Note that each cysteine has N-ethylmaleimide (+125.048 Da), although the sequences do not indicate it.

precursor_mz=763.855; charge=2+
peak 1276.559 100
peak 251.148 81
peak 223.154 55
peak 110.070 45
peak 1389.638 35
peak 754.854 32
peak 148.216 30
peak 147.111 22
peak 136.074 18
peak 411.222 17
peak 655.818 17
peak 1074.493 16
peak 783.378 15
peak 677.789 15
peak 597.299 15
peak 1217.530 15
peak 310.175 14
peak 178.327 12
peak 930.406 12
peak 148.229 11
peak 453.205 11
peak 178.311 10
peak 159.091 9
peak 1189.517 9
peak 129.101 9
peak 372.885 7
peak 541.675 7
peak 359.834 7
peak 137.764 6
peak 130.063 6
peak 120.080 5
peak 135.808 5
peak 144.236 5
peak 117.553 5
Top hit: HLSDYQWWTYK - 99%
PTMs: none; Formula: C74H95N17O19; Calculated monoisotopic mass: 1525.6990 Da; Cleavages seen: 9 of 10; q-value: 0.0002; Neutral mass: 1525.695 Da
Peak identities: 1276.559 -> y9 | 251.148 -> b2 | 223.154 -> a2 | 110.070 -> Imm-H | 1389.638 -> y10 | 754.854 -> precursor-H2O²⁺ | 147.111 -> y1 | 136.074 -> Imm-Y | 411.222 -> y3 | 1074.493 -> y7 | 783.378 -> y5 | 597.299 -> y4 | 1217.530 -> b9 | 310.175 -> y2 | 930.406 -> b7 | 453.205 -> b4 | 159.091 -> Imm-W | 1189.517 -> y8 | 129.101 -> y1-H2O

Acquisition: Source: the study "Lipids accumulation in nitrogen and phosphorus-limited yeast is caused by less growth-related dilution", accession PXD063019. Species in the dataset: Yarrowia lipolytica and Rhodotorula toruloides. Sample conditions: strain: IFO0880; material: cells; method: label-free data-dependent acquisition, Orbitrap Fusion Lumos. The proteins had been digested by trypsin. Acquired with HCD fragmentation.